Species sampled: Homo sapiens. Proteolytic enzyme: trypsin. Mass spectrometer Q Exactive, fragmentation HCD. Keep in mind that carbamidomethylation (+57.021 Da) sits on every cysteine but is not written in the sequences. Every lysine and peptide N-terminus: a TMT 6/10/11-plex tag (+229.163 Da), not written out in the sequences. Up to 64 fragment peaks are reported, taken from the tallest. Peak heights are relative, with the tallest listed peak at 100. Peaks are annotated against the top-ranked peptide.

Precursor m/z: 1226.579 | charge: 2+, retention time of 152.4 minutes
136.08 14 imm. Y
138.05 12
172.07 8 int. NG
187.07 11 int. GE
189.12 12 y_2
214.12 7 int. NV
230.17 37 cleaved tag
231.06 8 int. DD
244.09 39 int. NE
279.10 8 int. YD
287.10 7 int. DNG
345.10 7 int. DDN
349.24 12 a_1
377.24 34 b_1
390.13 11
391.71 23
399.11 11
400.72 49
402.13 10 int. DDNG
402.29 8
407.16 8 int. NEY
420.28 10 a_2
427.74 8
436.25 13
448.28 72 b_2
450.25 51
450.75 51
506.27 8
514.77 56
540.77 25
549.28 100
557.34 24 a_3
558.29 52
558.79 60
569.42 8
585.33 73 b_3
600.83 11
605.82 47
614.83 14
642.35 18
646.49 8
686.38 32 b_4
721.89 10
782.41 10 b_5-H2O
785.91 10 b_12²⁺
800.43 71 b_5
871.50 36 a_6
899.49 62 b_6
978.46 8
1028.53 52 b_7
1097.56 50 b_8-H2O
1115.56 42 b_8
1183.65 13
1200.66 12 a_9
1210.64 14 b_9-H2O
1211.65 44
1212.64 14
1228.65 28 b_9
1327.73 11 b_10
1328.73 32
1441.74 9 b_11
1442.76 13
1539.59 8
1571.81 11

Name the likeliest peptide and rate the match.
FAHTNVESLVNEYDDNGEGI (confidence 99%)

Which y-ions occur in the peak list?
y2.

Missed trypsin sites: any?
Count: 0.